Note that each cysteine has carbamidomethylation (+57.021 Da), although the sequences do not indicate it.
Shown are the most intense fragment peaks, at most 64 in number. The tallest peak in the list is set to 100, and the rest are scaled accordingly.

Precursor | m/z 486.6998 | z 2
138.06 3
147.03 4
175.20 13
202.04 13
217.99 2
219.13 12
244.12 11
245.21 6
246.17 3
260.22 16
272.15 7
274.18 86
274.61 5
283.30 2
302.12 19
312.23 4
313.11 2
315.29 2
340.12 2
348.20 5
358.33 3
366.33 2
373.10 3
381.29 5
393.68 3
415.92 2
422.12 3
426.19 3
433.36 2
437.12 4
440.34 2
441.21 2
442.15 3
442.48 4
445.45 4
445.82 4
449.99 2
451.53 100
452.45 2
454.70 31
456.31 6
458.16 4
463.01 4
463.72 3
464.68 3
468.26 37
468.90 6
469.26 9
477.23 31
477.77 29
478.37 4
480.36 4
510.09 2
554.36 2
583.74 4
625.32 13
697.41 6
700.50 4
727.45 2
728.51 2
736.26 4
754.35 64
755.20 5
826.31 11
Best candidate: AM(+15.99)EDEYAK
Estimated confidence: confident, 99%
Formula: C40H61N9O17S | Explained intensity: 39% | Cleavages seen: 5 of 7 | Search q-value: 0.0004 | Protein: Thioredoxin domain-containing protein (AB1Y20_000819, A0AB34K6I6) | Position in protein: 376-383 | Protein's organism: Prymnesium parvum | Neutral mass: 971.385 Da | Stretches of unproven order: D4-E5, Y6-A7
Peaks accounted for:
138.06 3 ?
147.03 4 ?
175.20 13 ?
202.04 13 b2-NH3
217.99 2 ?
219.13 12 b2
244.12 11 ?
245.21 6 ?
246.17 3 ?
260.22 16 ?
272.15 7 ?
274.18 86 ?
274.61 5 ?
283.30 2 ?
302.12 19 ?
312.23 4 ?
313.11 2 ?
315.29 2 ?
340.12 2 ?
348.20 5 b3
358.33 3 ?
366.33 2 ?
373.10 3 ?
381.29 5 y3
393.68 3 ?
415.92 2 ?
422.12 3 ?
426.19 3 ?
433.36 2 ?
437.12 4 ?
440.34 2 ?
441.21 2 ?
442.15 3 ?
442.48 4 ?
445.45 4 ?
445.82 4 ?
449.99 2 ?
451.53 100 y7++
452.45 2 ?
454.70 31 ?
456.31 6 ?
458.16 4 ?
463.01 4 ?
463.72 3 ?
464.68 3 ?
468.26 37 ?
468.90 6 ?
469.26 9 ?
477.23 31 precursor-H2O++
477.77 29 ?
478.37 4 ?
480.36 4 ?
510.09 2 ?
554.36 2 ?
583.74 4 ?
625.32 13 y5
697.41 6 ?
700.50 4 ?
727.45 2 ?
728.51 2 ?
736.26 4 y6-H2O
754.35 64 y6
755.20 5 ?
826.31 11 b7

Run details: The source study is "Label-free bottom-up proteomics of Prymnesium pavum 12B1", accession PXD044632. The origin of the sample is Prymnesium parvum. Experimental condition: strain: 12B1; material: lyophilized cell pellet; extract: tryptic peptides (urea/SDS lysate). Digestion: trypsin. Fragment spectra were generated by CID and measured on Orbitrap Fusion. The fragment scans are low resolution (about ±0.5 m/z).